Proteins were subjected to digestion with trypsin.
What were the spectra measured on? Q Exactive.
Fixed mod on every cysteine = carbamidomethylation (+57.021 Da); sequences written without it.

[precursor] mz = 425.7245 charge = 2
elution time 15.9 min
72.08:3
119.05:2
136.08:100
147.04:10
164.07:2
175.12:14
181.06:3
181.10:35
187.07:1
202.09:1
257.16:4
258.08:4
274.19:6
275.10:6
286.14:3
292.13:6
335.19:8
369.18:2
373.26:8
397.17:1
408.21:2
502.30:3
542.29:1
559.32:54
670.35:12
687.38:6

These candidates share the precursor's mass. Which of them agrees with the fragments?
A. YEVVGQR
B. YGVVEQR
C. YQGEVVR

Answer: C

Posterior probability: 0.99
Fragment matches:
Imm-V: 72.08
Imm-Y: 136.08
y1: 175.12
int(GE): 187.07
y2-NH3: 257.16
y2: 274.19
b2-NH3: 275.10
int(GEV): 286.14
b2: 292.13
y6-H2O^2+: 335.19
y3: 373.26
y4: 502.30
y5-NH3: 542.29
y5: 559.32
y6-NH3: 670.35
y6: 687.38